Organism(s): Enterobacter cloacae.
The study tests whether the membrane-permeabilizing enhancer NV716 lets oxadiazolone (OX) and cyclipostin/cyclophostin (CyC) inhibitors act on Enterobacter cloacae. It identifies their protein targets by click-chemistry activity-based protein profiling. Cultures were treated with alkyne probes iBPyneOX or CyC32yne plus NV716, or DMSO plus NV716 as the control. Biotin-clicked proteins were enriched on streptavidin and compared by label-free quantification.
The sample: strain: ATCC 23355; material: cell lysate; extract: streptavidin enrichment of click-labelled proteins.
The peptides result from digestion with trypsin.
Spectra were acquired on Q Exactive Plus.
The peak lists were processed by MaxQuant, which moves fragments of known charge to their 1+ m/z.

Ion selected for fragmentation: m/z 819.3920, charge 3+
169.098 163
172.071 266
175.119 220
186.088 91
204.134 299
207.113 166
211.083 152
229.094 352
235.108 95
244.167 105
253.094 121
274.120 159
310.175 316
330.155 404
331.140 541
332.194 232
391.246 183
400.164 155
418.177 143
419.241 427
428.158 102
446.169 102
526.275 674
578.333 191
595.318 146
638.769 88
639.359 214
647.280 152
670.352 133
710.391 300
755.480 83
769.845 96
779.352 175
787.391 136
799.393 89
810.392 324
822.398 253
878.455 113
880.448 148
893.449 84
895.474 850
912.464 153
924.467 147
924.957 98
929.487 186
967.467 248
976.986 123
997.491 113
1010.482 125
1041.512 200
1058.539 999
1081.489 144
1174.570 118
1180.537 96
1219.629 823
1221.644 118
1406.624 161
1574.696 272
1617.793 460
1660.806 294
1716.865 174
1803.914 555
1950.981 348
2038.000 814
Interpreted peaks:
- 172.071: b2
- 204.134: y2
- 211.083: b3-H2O
- 229.094: b3
- 332.194: y3
- 446.169: b5-NH3
- 526.275: y5
- 639.359: y6
- 710.391: y7
- 787.391: y14^2+
- 822.398: y15-NH3^2+
- 878.455: y9-NH3
- 880.448: y16^2+
- 895.474: y9
- 997.491: y18^2+
- 1041.512: y10-NH3
- 1058.539: y10
- 1660.806: y15
Candidate: GNGFSFSVSDTQK(carb)YGQAIGHQGK
Posterior probability: 90%
Other candidates: none found
Calculated monoisotopic mass: 2455.1516 Da
Explained intensity: 36%
Bonds covered: 13 of 22
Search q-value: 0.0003
Source protein: Alanine--tRNA ligase (alaS, A0A7H8UDQ4)
Position in protein: 514-536
Taxon: Enterobacter cloacae
Neutral mass: 2455.154 Da
Order not shown by the fragments: G1-N2, F4-S5, F6-S7, D10-K13, G15-Q16, G19-H20, G22-K23